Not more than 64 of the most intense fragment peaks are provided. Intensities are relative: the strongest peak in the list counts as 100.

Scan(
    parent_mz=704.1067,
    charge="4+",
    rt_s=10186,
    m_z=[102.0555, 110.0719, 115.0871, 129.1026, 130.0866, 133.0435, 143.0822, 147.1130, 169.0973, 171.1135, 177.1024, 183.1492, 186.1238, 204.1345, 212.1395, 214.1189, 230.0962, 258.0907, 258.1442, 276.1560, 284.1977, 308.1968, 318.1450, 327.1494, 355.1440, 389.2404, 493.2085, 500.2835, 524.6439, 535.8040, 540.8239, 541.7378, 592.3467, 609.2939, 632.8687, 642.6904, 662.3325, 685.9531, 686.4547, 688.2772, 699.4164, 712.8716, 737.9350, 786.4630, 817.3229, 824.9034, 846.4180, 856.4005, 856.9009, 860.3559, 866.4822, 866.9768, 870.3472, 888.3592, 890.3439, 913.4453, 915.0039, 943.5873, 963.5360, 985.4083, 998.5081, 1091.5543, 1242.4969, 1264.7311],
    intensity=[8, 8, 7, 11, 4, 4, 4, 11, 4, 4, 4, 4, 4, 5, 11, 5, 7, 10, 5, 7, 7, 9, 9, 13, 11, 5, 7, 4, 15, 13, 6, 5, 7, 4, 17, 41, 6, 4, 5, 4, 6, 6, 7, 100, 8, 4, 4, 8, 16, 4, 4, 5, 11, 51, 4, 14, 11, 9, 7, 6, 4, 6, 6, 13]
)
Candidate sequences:
1. GKDEEEEAPPC[+57.0215]PPIPSHGSILALLEK, very strong
Modifications: carbamidomethylation on C11; Formula: C123H197N31O42S; Calculated mass: 2812.3953 Da; Share of listed intensity explained: 72%; Cleavages seen: 15 of 25; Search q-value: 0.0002; Protein: Proteasome activator complex subunit 1 (PSME1, A0A8V0XHF1); Position in protein: 105-130; Protein's organism: Gallus gallus; Measured neutral mass: 2812.398 Da; Residues the ladder does not order: G1-K2, D3-E6, P13-I14, P15-S16, G18-I20, L21-L23
Annotation: {"y15++": 786.4630, "b8+": 888.3592, "y18+++": 642.6904, "y12++": 632.8687, "y15+++": 524.6439, "y12+": 1264.7311, "y17++": 915.0039, "internal PPC[+57.0215]": 355.1440, "b8-H2O+": 870.3472, "y1-H2O+": 129.1026, "y1+": 147.1130, "internal PC[+57.0215]": 258.0907, "internal PPI": 308.1968, "y9+": 943.5873, "b7+": 817.3229, "imm E": 102.0555, "imm H": 110.0719, "y18++": 963.5360, "y2+": 276.1560, "y14++": 737.9350, "b9++": 493.2085, "internal PC[+57.0215]-CO": 230.0962, "internal PPC[+57.0215]PPI": 662.3325, "b9+": 985.4083, "b11+": 1242.4969, "y10++": 540.8239, "y2-H2O+": 258.1442, "y16++ isotope": 866.9768, "b10++": 541.7378, "y3+": 389.2404, "y6+": 686.4547, "b2+": 186.1238, "y16++": 866.4822, "y1-NH3+": 130.0866, "b6+": 688.2772, "b2-NH3+": 169.0973, "imm C(cam)": 133.0435}

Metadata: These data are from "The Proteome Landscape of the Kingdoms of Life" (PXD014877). Recorded for this sample: organism: Gallus gallus; fraction: high-pH fraction 7. The proteins were cleaved with trypsin. Instrument used: Q Exactive. Fragmentation used: HCD.